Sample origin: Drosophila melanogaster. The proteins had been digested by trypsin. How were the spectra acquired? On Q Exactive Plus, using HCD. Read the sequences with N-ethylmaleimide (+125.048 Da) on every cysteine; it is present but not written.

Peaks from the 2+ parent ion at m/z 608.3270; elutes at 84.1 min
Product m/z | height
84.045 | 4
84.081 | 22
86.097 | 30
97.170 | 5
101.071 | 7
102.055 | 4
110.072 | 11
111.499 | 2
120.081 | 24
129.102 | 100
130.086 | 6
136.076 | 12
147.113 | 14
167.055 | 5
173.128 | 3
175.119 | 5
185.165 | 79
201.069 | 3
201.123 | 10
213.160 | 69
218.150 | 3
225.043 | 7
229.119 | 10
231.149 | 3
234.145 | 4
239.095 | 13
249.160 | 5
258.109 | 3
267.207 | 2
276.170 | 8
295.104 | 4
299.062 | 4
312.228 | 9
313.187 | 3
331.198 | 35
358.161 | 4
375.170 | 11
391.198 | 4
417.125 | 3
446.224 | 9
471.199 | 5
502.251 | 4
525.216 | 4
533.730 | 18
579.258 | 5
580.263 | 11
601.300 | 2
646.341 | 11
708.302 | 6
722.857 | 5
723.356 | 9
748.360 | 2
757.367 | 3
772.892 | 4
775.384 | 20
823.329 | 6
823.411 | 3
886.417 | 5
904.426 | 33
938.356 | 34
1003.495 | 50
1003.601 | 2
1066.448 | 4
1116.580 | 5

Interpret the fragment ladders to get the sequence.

Precursor m/z = 608.3270, charge = 2+, neutral mass = 1214.639 Da.

Stepping through the y ions from the C-terminus, beginning from water plus a proton (19.018):
y1 147.113: +128.095 = K
y2 234.145: +87.032 = S
y3 331.198: +97.053 = P
y4 446.224: +115.026 = D
y6 646.341: +200.117 = possibly L/I + S, or T + V
y7 775.384: +129.043 = E
y8 904.426: +129.042 = E
y9 1003.495: +99.069 = V
y10 1116.580: +113.085 = L/I
Delta (MH+ - last y): 99.07 = V

We read the b series from the N-terminus, starting from a proton (1.007):
b2 213.160: +212.153 = possibly L/I + V
b3 312.228: +99.068 = V

Sequence with mass gaps: VLVEE[200.117 Da]DPSK. Mass does not tell L from I, so L stands for either.

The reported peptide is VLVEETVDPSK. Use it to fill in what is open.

TV weighs 200.116, for the gap of 200.117.
Whole peptide: calculated 1214.639 Da, measured 1214.639.

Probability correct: 99%
Fragment assignments: 147.113 = y1, 234.145 = y2, 331.198 = y3, 446.224 = y4, 646.341 = y6, 775.384 = y7, 904.426 = y8, 1003.495 = y9, 502.251 = y9++, 1116.580 = y10, 213.160 = b2, 312.228 = b3, 129.102 = y1-H2O, 130.086 = y1-NH3, 313.187 = y3-H2O, 757.367 = y7-H2O, 886.417 = y8-H2O, 185.165 = a2, 173.128 = int TV-CO, 201.123 = int TV, 229.119 = int VE, 358.161 = int VEE, 84.045 = imm(E-H2O), 84.081 = imm(K-NH3), 86.097 = imm(L/I), 102.055 = imm(E)